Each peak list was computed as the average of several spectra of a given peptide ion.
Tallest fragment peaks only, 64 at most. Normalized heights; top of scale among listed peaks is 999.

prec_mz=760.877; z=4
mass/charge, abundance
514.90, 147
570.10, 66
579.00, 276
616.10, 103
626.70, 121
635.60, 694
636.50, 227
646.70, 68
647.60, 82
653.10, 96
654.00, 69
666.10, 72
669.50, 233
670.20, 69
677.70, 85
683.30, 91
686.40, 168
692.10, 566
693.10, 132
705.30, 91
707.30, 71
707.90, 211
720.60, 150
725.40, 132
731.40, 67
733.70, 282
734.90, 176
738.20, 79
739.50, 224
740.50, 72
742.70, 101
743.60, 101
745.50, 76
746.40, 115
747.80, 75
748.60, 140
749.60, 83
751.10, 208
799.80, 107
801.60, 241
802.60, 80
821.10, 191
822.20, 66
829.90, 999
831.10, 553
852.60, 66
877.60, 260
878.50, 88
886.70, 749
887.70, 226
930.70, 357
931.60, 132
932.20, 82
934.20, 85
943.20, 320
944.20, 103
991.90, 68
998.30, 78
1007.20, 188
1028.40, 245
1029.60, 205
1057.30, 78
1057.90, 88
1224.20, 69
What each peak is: 829.90 = y15^2 | 886.70 = y16^2 | 635.60 = b10^2 | 692.10 = b11^2 | 943.20 = y17^2 | 579.00 = b9^2 | 1028.40 = b8 | 801.60 = y14^2 | 669.50 = y12^2 | 751.10 = y13^2 | 1007.20 = y18^2 | 720.60 = b12^2 or y6 | 514.90 = b8^2 | 852.60 = b14^2
ID: WMRPSQELQIIGTYAQTEMGHGTHLR (probable, 90%)
Elemental formula: C132H206N40O39S2; Calculated monoisotopic mass: 3039.4807 Da; Organism: Rattus norvegicus

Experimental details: Source species: Rattus norvegicus. Fragmentation technique: CID. Fragment tolerance: 0.5 m/z.